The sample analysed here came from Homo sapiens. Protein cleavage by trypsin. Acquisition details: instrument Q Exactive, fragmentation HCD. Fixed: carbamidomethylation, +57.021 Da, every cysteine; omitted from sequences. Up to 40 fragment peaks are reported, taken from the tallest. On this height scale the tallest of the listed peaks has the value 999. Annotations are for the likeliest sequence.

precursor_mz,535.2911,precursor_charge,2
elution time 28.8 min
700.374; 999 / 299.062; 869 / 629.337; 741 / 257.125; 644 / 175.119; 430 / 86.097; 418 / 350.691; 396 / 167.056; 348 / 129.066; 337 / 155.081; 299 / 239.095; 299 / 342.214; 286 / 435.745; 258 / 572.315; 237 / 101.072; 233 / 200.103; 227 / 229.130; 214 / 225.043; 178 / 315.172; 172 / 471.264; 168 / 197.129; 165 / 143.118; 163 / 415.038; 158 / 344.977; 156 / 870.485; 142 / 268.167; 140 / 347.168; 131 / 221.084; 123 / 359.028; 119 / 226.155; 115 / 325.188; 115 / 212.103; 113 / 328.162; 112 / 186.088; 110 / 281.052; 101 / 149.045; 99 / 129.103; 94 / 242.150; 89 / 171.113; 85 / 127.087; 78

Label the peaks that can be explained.
y1+ at 175.119, y3+ at 347.168, y5+ at 572.315, y6+ at 629.337, y6++ at 315.172, y7+ at 700.374, y7++ at 350.691, y9+ at 870.485, y9++ at 435.745, y10++ at 471.264, b2+ at 129.066, b3+ at 200.103, b4+ at 257.125, a2+ at 101.072, a4+ at 229.130, internal-GP-CO at 127.087, internal-GI-CO at 143.118, internal-GP at 155.081, internal-GI at 171.113, internal-PK at 226.155, internal-AGI at 242.150, imm(L/I) at 86.097

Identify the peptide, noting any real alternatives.
GAAGIAGPKGDR 99%